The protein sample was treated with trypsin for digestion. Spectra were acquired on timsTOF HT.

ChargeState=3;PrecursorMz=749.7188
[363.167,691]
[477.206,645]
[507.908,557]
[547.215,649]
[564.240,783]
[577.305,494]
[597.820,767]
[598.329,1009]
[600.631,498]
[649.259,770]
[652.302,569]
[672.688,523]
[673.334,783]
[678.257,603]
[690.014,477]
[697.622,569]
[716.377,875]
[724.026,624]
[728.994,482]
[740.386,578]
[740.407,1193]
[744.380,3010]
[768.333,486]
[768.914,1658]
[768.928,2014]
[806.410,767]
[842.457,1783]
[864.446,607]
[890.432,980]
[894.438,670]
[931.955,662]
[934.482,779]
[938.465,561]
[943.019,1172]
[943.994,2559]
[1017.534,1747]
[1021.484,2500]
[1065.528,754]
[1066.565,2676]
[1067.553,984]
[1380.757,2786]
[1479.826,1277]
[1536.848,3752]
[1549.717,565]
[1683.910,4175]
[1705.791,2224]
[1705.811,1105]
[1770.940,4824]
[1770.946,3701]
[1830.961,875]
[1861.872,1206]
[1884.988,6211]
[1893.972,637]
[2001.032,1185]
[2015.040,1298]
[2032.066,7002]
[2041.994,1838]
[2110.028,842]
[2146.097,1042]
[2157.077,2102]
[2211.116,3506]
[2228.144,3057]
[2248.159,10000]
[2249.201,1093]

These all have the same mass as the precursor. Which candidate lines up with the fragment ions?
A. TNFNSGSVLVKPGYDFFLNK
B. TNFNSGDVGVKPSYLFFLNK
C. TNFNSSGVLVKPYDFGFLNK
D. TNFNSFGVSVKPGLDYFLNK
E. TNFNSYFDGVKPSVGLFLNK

(D)
Matched ions (b and y): 9 for A, 9 for B, 9 for C, 17 for D and 9 for E.

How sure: almost certain, 99%
Assigned peaks: 2032.066 (y18) | 1884.988 (y17) | 1770.940 (y16) | 1683.910 (y15) | 1536.848 (y14) | 1380.757 (y12) | 1066.565 (y9) | 768.928 (y14^2) | 842.457 (y15^2) | 2015.040 (y18-NH3) | 1479.826 (y13) | 740.407 (y13^2) | 2146.097 (y19) | 716.377 (b14-NH3^2) | 564.240 (b5) | 934.482 (y17-NH3^2) | 597.820 (y10^2) | 363.167 (b3) | 547.215 (b5-NH3) | 477.206 (b4) | 768.333 (b7)